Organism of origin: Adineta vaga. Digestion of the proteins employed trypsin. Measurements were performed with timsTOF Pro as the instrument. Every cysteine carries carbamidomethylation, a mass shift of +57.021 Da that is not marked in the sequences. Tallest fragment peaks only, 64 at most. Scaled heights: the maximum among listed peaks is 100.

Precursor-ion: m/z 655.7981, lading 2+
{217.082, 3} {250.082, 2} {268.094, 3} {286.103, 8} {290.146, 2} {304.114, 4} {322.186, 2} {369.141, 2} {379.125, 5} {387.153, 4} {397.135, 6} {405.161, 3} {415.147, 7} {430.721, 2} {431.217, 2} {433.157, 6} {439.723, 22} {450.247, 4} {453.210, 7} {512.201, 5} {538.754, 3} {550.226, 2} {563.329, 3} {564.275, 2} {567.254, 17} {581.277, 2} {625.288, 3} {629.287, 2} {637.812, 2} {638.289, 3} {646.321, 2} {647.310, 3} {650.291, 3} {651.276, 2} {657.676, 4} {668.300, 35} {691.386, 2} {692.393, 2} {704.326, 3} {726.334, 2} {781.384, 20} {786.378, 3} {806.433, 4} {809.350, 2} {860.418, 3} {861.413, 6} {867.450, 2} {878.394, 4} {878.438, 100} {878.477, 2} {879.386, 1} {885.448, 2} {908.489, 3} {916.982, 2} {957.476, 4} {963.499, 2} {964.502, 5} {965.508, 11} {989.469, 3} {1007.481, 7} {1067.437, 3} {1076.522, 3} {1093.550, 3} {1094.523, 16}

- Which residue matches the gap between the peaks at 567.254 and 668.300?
  Observed difference: 101.046. Matching residue: threonine (T). Residue mass: 101.048.

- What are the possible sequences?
  ESTDPLTNYDR
Match probability: 99%

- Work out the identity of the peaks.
  m/z 290.146: y2
m/z 453.210: y3
m/z 567.254: y4
m/z 668.300: y5
m/z 781.384: y6
m/z 878.438: y7
m/z 439.723: y7^2
m/z 217.082: b2
m/z 433.157: b4
m/z 550.226: y4-17
m/z 650.291: y5-18
m/z 651.276: y5-17
m/z 860.418: y7-18
m/z 861.413: y7-17
m/z 430.721: y7-18^2
m/z 538.754: y9-18^2
m/z 415.147: b4-18
m/z 512.201: b5-18
m/z 625.288: b6-18
m/z 726.334: b7-18
m/z 405.161: a4
m/z 286.103: internal STD-18
m/z 304.114: internal STD
m/z 704.326: internal PLTNYD

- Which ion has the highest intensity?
  The peak at m/z 878.438 is assigned to y7, which represents the last 7 residues (PLTNYDR), charge 1+.

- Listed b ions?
  b2 and b4.